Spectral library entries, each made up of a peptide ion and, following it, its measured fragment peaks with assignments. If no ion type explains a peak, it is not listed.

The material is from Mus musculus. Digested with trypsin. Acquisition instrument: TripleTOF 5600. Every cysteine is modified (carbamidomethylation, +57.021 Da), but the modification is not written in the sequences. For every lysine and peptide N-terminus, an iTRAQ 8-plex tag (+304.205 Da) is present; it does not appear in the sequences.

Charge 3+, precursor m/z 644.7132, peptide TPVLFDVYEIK
136.075/431 "immonium Y", 376.190/101 "int. LFD"
406.261/547 "b1", 451.315/999 "y1"
564.404/314 "y2", 584.376/71 "b3-H2O"
602.380/508 "b3", 693.444/159 "y3"
697.452/68 "b4-H2O", 715.466/431 "b4"
856.514/193 "y4", 977.563/408 "b6"
1076.631/197 "b7"
Posterior probability: 99%

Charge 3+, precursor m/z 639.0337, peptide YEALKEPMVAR
136.074/151 "immonium Y", 175.116/193 "y1"
305.213/107 "cleaved tag", 440.281/150 "a1"
468.272/158 "b1", 569.317/78 "a2"
573.316/458 "y5", 597.308/143 "b2"
668.358/183 "b3", 684.363/68 "y6-H2O"
702.368/121 "y6", 1213.737/65 "b5"
1318.797/86 "y9", 1325.747/93 "b6-NH3"
1342.785/103 "b6", 1915.099/999 "prec"
Posterior probability: 99%

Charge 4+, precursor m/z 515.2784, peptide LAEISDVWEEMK
159.090/580 "immonium W", 305.212/423 "cleaved tag"
418.297/999 "b1", 489.334/395 "b2"
582.354/290 "y2", 590.380/203 "a3"
693.389/193 "y3-H2O", 731.461/77 "b4"
818.493/115 "b5", 840.445/115 "y4"
933.520/269 "b6", 1026.530/115 "y5"
1032.585/154 "b7"
Posterior probability: 99%